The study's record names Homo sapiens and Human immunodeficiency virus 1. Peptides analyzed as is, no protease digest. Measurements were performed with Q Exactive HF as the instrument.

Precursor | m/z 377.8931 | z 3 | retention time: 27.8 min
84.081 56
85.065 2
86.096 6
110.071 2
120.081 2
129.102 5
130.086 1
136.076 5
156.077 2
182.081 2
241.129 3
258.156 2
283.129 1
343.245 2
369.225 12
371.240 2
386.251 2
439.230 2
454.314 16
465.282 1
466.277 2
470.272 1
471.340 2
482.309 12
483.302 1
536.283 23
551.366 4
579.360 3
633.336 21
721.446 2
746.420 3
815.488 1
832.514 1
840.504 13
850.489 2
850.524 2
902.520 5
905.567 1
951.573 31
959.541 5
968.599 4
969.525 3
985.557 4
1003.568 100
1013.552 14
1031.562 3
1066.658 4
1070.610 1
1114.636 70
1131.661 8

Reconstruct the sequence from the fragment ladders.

Precursor: m/z 377.8931; charge: 3+; neutral mass: 1130.657 Da.

y series, read from the C-terminus, beginning at water plus a proton (19.018):
y1 182.081: +163.063 = Y
y2 283.129: +101.048 = T
y3 439.230: +156.101 = R
y4 536.283: +97.053 = P
y5 633.336: +97.053 = P
y6 746.420: +113.084 = L/I
y7 902.520: +156.100 = R
y8 1003.568: +101.048 = T
What remains between the final y ion and the whole peptide (MH+)? 128.10 = K

The matching peptide is KTRIPPRTY; 1130.656 Da is its calculated mass. Note that the steps do not separate L from I.

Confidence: 0.99
Peaks accounted for: 84.081: immonium K-NH3; 86.096: immonium L/I; 136.076: immonium Y; 182.081: y1; 258.156: internal TR; 283.129: y2; 369.225: b3-NH3; 371.240: internal TRI; 386.251: b3; 439.230: y3; 482.309: b4-NH3; 536.283: y4; 579.360: b5-NH3; 633.336: y5; 746.420: y6; 832.514: b7-NH3; 902.520: y7; 985.557: y8-H2O; 1003.568: y8; 1131.661: p